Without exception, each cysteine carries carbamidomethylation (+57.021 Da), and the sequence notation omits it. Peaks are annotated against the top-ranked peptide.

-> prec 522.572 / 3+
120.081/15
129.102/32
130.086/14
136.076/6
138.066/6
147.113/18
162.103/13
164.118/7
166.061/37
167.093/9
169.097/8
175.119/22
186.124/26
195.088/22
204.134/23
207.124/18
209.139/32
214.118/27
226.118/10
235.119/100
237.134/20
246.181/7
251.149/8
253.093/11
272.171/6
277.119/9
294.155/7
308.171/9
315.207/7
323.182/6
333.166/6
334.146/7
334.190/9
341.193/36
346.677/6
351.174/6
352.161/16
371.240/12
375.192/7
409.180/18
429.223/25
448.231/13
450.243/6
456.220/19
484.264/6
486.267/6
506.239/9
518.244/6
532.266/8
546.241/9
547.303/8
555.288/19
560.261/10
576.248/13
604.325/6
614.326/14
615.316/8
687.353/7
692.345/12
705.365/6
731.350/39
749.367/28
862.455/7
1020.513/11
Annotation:
mz,ion
175.119,y(1)
409.180,b(7)-H2O^2
429.223,b(4)
506.239,y(4)
532.266,a(5)
560.261,b(5)
731.350,y(6)
Top candidate: RTGNMM[Oxidation]QPQMAER - 0.65 / RTGNM[Oxidation]MQPQMAER - 0.20
Too few site-determining ions to place the modification firmly.
Source protein: Valine--tRNA ligase (valS, B4F2M9) | Taxon: Proteus mirabilis | Measured neutral mass: 1564.694 Da

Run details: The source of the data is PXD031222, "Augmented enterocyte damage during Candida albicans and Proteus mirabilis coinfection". Species in the dataset: Candida albicans and Proteus mirabilis HI4320. Sample details: strain: HI4320; medium: KBM cell culture medium; treatment: none (unconditioned medium); time: 5 h. Peptides were generated by digestion with trypsin. Acquisition instrument: Q Exactive HF.